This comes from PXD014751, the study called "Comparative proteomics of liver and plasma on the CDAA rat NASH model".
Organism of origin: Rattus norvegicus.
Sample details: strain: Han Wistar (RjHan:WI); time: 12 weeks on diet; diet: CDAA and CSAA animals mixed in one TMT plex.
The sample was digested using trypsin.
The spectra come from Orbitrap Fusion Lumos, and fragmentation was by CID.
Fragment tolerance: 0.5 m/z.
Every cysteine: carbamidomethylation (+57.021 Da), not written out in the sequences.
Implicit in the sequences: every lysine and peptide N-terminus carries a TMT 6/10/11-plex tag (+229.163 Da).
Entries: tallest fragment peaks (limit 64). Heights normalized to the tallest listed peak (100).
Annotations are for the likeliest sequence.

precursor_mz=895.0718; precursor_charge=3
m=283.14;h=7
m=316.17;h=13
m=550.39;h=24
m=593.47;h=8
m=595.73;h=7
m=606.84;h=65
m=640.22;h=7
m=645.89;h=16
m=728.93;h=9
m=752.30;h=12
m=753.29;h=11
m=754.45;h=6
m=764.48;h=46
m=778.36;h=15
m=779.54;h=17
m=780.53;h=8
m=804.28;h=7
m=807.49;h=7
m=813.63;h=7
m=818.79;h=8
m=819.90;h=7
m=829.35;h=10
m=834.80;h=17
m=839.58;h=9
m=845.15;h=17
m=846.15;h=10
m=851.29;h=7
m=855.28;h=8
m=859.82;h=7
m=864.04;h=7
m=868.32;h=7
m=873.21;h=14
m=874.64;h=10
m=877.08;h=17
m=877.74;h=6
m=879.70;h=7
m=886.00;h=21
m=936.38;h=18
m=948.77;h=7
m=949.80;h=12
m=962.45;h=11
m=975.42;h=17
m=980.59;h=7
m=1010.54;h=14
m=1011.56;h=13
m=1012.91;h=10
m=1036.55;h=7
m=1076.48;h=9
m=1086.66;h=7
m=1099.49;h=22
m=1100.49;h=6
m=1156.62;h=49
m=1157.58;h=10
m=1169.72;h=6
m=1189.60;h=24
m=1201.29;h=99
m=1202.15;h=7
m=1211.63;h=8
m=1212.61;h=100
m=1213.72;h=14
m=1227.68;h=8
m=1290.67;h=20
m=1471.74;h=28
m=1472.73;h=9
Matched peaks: 283.14 (y2+), 550.39 (b8++), 606.84 (b9++), 728.93 (b11++), 764.48 (b12++), 807.49 (b6+), 936.38 (b7+), 980.59 (b16++), 1099.49 (b8+), 1100.49 (b8+ isotope), 1156.62 (y10+), 1157.58 (y10+ isotope), 1201.29 (b20++), 1212.61 (b9+), 1213.72 (b9+ isotope), 1227.68 (y11+), 1471.74 (y13+), 1472.73 (y13+ isotope)
Top hit: DGSCSAEYIPFAPGDYDVNITY 0.90
Modified residues: only the fixed ones; Elemental formula: C117[13C]4H172N25[15N]O41S; Calculated mass: 2682.1999 Da; Precursor error: -2.3 ppm; Intensity explained: 52%; Bond coverage: 8 of 21; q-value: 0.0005; Protein: Filamin B (Flnb, A0A0G2JXT8); Termini: one end was not made by the enzyme; Order not shown by the fragments: D1-A6, P10-F11, P13-Y16, D17-I20, T21-Y22